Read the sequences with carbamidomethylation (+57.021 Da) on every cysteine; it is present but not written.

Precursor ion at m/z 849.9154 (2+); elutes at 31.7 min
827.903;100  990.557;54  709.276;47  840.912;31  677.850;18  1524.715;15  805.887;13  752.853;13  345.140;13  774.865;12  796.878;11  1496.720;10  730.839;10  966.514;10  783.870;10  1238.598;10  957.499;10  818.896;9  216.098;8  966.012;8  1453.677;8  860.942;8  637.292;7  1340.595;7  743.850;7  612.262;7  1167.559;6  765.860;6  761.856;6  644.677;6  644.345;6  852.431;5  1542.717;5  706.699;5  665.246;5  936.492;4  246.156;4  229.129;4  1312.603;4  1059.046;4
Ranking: unidentified
Precursor neutral mass: 1697.816 Da

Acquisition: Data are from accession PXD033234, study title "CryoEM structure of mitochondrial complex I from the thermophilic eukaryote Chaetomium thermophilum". In terms of species, the sample is from Thermochaetoides thermophila. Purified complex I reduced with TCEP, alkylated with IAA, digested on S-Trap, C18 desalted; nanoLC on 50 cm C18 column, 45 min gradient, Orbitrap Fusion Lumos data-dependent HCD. Sample conditions: material: purified mitochondrial complex I. The sample was digested using trypsin. Fragment spectra were generated by HCD and measured on Orbitrap Fusion Lumos.